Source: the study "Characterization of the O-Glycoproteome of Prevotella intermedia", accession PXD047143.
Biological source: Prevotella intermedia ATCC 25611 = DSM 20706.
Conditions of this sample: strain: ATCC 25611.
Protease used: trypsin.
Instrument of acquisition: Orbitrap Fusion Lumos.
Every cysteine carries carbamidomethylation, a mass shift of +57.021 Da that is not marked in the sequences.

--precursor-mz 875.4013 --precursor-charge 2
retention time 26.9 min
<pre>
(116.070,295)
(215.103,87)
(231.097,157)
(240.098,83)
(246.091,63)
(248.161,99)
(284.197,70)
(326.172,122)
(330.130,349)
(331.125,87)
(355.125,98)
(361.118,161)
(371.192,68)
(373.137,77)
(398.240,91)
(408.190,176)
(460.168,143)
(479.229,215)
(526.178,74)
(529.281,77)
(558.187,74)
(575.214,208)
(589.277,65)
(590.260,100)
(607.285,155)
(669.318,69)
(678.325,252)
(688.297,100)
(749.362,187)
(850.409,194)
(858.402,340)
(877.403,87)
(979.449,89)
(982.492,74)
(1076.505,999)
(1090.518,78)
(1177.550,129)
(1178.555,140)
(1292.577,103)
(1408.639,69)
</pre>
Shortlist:
1) LTENDTPETAAQACTK | 0.99
Modified residues: only the fixed ones
Precursor mass error: -0.4 ppm
Matched intensity: 56%
Cleavages seen: 11 of 15
Annotated peaks:
- 248.161: y2
- 408.190: y3
- 479.229: y4
- 607.285: y5
- 678.325: y6
- 749.362: y7
- 850.409: y8
- 979.449: y9
- 1076.505: y10
- 1177.550: y11
- 589.277: y11²⁺
- 1292.577: y12
- 590.260: y5-NH3
- 326.172: b3-H2O
- 231.097: int TE
- 331.125: int NDT
- 460.168: int TEND
- 1178.555: y11 isotope